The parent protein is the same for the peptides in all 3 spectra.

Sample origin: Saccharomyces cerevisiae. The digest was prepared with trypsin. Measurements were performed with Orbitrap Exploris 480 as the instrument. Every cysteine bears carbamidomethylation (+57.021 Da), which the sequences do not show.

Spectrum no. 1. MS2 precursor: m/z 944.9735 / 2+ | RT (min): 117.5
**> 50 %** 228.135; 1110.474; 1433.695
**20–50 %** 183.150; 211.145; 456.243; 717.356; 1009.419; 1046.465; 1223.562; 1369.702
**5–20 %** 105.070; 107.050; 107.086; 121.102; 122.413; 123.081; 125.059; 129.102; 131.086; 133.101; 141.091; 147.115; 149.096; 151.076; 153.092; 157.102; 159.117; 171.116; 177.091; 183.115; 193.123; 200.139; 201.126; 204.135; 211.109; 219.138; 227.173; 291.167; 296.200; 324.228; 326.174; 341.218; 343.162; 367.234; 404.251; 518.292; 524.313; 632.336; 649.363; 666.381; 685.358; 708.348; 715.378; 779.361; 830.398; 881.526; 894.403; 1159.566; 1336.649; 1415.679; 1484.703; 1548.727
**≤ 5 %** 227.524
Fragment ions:
  147.12 y1
  204.14 y2
  291.17 y3
  404.25 y4
  518.29 y5
  632.34 y6
  779.36 y7
  894.40 y8
  1009.42 y9
  1110.47 y10
  1223.56 y11
  1336.65 y12
  1433.70 y13
  717.36 y13(2+)
  1548.73 y14
  228.14 b2
  341.22 b3
  456.24 b4
  666.38 b6
  129.10 y1-H2O
  715.38 y7-CH4SO
  830.40 y8-CH4SO
  1159.57 y11-CH4SO
  1369.70 y13-CH4SO
  1415.68 y13-H2O
  708.35 y13-H2O(2+)
  211.11 b2-NH3
  649.36 b6-NH3
  200.14 a2
  183.15 int. PL-CO
  211.15 int. PL
  227.17 int. LL
  324.23 int. PLL
  326.17 int. LDP
  343.16 int. NLD
Matches: {"LNLDPLLTDDM(+15.99)NNLSGK": 0.99}

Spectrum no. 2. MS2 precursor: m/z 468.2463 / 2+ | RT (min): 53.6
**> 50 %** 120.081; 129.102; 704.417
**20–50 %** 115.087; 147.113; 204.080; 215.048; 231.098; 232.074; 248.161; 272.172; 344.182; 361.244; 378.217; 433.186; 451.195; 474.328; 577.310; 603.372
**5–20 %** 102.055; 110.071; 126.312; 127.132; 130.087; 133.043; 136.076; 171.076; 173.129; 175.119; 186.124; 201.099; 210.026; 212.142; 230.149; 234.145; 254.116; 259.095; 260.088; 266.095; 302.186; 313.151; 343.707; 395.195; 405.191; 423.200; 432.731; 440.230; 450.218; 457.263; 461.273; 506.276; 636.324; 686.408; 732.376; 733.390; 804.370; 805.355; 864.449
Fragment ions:
  147.11 y1
  248.16 y2
  361.24 y3
  474.33 y4
  603.37 y5
  302.19 y5(2+)
  704.42 y6
  864.45 y7
  432.73 y7(2+)
  232.07 b2
  129.10 y1-H2O
  130.09 y1-NH3
  230.15 y2-H2O
  686.41 y6-H2O
  343.71 y6-H2O(2+)
  204.08 a2
  344.18 int. TEL
  457.26 int. TELL
  102.06 immonium E
  133.04 immonium C(cam)
Matches: {"ACTELLTK": 0.99}

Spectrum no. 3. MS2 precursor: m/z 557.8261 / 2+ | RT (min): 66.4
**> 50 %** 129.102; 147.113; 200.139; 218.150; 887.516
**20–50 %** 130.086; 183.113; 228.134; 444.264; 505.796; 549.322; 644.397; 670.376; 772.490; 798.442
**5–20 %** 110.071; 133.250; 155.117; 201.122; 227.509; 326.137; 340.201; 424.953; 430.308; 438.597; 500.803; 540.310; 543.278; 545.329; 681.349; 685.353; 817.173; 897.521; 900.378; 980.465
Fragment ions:
  147.11 y1
  218.15 y2
  430.31 y4
  545.33 y5
  644.40 y6
  772.49 y7
  887.52 y8
  444.26 y8(2+)
  500.80 y9(2+)
  228.13 b2
  685.35 b6
  798.44 b7
  129.10 y1-H2O
  130.09 y1-NH3
  201.12 y2-NH3
  326.14 b3-NH3
  200.14 a2
  549.32 parent-NH3(2+)
Matches: {"NLDKVDLVAK": 0.99}

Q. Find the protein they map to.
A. Mitochondrial inner membrane m-AAA protease component YTA10 (AFG3, P39925).

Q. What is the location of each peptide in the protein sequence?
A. LNLDPLLTDDMNNLSGK (476-492), ACTELLTK (695-702), NLDKVDLVAK (703-712).

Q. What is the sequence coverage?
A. 35 of 761 amino acid residues (5%).